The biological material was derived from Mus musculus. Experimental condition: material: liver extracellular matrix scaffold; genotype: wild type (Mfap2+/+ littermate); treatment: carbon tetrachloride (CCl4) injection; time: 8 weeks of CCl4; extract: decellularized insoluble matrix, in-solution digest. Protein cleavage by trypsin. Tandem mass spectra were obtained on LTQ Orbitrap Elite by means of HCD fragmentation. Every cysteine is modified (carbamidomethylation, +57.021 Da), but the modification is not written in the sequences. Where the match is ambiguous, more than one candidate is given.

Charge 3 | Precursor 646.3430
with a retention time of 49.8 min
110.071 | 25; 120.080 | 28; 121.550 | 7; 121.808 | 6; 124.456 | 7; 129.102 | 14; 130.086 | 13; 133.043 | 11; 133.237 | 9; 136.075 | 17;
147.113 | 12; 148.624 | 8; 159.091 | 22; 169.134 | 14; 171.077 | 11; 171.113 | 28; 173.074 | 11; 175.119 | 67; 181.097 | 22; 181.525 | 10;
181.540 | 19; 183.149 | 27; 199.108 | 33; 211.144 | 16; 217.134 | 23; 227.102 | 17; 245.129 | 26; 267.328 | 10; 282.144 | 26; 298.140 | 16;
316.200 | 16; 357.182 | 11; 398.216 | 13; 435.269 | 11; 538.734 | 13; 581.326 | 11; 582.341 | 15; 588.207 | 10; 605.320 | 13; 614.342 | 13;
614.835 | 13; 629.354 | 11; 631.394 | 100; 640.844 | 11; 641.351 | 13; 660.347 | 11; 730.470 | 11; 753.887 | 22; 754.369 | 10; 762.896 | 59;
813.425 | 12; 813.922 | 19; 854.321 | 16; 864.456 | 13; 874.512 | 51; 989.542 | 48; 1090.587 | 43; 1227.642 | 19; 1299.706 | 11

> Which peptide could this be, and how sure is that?
LPTTPEAHTDGSVPVFIR (0.99)

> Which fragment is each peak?
y5 (631.394), y1 (175.119), y14^2+ (762.896), y8 (874.512), y9 (989.542), y10 (1090.587), internal-PT (199.108), imm F (120.080), internal-PT-CO (171.113), a2 (183.149), imm H (110.071), y14-H2O^2+ (753.887), internal-PT-H2O (181.097), y11 (1227.642), y15^2+ iso1 (813.922), internal-PE (227.102), y5^2+ (316.200), b2 (211.144), internal-PEA (298.140), y12-H2O^2+ iso1 (641.351), y11-H2O^2+ (605.320), y15^2+ (813.425), y12-H2O^2+ (640.844), y6 (730.470), y3 (435.269), y14-NH3^2+ (754.369)

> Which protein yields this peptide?
Malonate--CoA ligase ACSF3, mitochondrial (Acsf3, Q3URE1), residues 32 to 49.

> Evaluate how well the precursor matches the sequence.
By calculation the m/z is 646.3424, which means an error of +0.9 ppm.

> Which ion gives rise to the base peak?
m/z 631.394 = y5; the last 5 residues (PVFIR), charge 1+.

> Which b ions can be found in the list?
b2.